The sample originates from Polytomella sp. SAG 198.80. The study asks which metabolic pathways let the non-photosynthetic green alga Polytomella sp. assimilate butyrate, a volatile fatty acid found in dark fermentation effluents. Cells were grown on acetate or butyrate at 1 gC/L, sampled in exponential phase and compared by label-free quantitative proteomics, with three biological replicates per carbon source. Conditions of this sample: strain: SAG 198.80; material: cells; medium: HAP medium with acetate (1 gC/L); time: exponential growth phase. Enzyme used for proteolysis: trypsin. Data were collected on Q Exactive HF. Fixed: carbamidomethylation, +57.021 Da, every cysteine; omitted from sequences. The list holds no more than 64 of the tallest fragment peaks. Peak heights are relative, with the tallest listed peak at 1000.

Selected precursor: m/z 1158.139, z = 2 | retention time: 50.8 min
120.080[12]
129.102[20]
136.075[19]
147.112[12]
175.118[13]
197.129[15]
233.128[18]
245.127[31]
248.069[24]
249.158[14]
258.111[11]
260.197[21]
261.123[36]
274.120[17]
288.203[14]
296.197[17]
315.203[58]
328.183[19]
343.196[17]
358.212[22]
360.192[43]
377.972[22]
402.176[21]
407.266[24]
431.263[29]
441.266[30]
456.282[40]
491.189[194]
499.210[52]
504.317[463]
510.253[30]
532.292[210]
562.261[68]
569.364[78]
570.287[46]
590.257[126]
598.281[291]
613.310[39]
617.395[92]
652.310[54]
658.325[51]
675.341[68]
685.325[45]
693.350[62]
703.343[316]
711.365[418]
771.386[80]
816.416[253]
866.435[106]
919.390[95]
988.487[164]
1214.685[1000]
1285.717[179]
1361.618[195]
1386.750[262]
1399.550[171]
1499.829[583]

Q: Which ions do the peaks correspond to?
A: 120.080 immonium F, 129.102 y1-H2O, 147.112 y1, 245.127 internal PF, 248.069 b2, 260.197 y2, 328.183 internal DVL, 343.196 internal KDV, 358.212 internal IPF, 407.266 y3, 441.266 internal DVLI, 456.282 internal KDVL, 491.189 b4, 499.210 internal PGSGAE, 504.317 y4, 562.261 a5, 590.257 b5, 617.395 y5, 685.325 b6-H2O, 703.343 b6, 816.416 b7, 1214.685 y12, 1285.717 y13, 1386.750 y14, 1499.829 y15

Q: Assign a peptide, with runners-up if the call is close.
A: SCKDVLIITAPGSGAEVIPFLK
Estimated probability: 99%
Other candidates: none

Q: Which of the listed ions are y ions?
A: y1, y2, y3, y4, y5, y12, y13, y14 and y15.

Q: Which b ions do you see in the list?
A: b2, b4, b5, b6 and b7.

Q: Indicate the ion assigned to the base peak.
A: The annotation at m/z 1214.685 is y12, which stands for the last 12 residues (PGSGAEVIPFLK), charge 1+.